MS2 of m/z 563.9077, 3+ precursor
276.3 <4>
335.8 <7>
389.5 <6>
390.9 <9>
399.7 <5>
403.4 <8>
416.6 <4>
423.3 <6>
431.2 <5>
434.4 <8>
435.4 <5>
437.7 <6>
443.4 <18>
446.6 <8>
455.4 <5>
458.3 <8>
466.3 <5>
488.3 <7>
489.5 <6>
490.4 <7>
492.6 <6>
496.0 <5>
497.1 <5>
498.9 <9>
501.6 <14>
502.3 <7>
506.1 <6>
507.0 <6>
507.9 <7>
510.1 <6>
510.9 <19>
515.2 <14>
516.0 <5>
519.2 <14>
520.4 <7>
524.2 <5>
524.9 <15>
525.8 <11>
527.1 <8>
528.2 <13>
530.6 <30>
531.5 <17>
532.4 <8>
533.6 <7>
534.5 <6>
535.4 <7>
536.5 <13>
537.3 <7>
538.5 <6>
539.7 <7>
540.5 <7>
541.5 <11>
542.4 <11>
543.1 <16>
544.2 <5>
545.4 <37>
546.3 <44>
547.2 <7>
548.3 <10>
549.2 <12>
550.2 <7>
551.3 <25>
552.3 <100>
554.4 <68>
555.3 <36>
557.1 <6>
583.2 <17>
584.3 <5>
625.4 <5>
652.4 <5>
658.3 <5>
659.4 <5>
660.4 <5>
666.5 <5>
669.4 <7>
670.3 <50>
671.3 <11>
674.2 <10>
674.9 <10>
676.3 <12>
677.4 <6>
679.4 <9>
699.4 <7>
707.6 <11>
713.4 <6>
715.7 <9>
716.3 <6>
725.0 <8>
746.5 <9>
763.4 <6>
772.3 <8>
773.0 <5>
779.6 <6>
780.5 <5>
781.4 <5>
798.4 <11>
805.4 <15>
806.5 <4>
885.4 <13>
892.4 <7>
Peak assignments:
  276.3 y2 +EK
  583.2 y4 +C(cam)M(ox)
  670.3 y5 +S
  798.4 y6 +Q
  885.4 y7 +S
  443.4 y7²⁺
  458.3 b4
  545.4 b5 +S
  676.3 b6 +M
  805.4 b7 +E
  403.4 b7²⁺
  892.4 b8 +S
  510.9 b9²⁺ +Q
  554.4 b10²⁺ +S
  772.3 b13²⁺ +C(cam)M(ox)E
  584.3 y4 M+1
  671.3 y5 M+1
  677.4 b6 M+1
  806.5 b7 M+1
Possible sequences: {"IKDTSMESQSC(cam)M(ox)EK": "99%"}
Chemical formula: C65H112N18O28S3; Error: -2.5 ppm; Backbone bonds with an ion: 9 of 13; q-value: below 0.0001; Observed mass: 1688.701 Da; Order taken from the database: I1-T4, C11-M12

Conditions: Sample source (organism): Magallana gigas. Experimental condition: material: gill mitochondria; extract: phosphoprotein-enriched mitochondrial proteins. The digest was prepared with trypsin. Low-resolution MS/MS; allow 0.5 m/z on fragment masses.